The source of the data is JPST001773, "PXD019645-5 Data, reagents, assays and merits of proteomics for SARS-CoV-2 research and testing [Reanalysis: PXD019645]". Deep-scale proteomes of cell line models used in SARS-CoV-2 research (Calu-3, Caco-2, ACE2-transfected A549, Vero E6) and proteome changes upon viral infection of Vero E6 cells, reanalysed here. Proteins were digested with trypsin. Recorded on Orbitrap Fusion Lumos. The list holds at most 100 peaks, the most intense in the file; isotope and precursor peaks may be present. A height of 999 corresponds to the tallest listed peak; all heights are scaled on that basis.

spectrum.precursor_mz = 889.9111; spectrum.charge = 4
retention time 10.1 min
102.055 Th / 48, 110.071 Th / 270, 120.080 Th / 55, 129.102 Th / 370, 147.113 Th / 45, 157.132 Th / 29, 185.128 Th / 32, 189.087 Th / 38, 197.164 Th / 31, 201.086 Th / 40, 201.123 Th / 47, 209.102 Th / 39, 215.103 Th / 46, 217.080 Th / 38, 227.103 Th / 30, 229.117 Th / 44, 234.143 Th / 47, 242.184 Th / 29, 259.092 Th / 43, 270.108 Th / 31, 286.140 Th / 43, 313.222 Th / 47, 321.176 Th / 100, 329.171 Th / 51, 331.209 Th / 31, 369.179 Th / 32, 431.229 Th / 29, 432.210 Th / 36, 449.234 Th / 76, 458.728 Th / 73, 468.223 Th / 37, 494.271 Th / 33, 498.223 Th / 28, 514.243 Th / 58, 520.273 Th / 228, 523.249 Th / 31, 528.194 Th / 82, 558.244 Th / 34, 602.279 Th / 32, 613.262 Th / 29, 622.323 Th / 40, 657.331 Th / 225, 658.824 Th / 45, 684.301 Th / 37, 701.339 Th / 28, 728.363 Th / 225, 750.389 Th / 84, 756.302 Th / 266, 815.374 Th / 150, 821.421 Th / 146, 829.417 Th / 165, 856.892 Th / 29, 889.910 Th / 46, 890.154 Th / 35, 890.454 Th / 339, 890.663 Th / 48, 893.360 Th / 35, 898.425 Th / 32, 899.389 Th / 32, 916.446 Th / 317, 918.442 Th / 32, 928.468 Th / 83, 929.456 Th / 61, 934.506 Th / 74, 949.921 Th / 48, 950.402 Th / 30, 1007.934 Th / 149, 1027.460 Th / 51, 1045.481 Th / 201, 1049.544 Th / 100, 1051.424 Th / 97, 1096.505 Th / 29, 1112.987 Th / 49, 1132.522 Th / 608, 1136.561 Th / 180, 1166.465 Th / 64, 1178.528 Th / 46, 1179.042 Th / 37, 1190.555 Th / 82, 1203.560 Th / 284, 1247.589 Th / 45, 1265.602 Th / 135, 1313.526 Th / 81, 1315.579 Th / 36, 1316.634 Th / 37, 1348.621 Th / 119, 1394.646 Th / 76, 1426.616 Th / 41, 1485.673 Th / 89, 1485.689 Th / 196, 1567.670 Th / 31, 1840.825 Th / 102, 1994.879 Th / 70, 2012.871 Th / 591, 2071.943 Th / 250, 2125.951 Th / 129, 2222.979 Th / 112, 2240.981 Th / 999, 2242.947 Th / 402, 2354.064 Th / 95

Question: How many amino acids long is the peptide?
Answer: Residues: 33.

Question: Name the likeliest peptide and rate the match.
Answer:
1. KLAEEEDLFDSAHPEEGDLDLASESTAHAQSSK, probability 99%

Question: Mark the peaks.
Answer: 147.113 is y1, 234.143 is y2, 321.176 is y3, 449.234 is y4, 520.273 is y5, 657.331 is y6, 329.171 is y6++, 728.363 is y7, 829.417 is y8, 916.446 is y9, 458.728 is y9++, 1045.481 is y10, 523.249 is y10++, 1132.522 is y11, 1203.560 is y12, 602.279 is y12++, 1316.634 is y13, 658.824 is y13++, 2071.943 is y20, 242.184 is b2, 313.222 is b3, 815.374 is b7, 928.468 is b8, 1190.555 is b10, 1348.621 is b12, 1485.689 is b13, 1840.825 is b16, 2012.871 is b18, 2125.951 is b19, 2240.981 is b20, 2354.064 is b21, 129.102 is y1-H2O, 431.229 is y4-H2O, 432.210 is y4-NH3, 514.243 is y10-H2O++, 2222.979 is b20-H2O, 889.910 is p++++, 157.132 is int LA-CO, 185.128 is int LA, 189.087 is int ST, 201.086 is int AE, 201.123 is int DL-CO, 209.102 is int AH, 217.080 is int SE, 227.103 is int PE, 229.117 is int DL, 259.092 is int EE, 286.140 is int GDL, 528.194 is int PEEGD, 102.055 is immonium E, 110.071 is immonium H, 120.080 is immonium F, 890.154 is p++++ 13C

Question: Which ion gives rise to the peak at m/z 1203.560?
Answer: m/z 1203.560 = y12; the last 12 residues (ASESTAHAQSSK), charge 1+.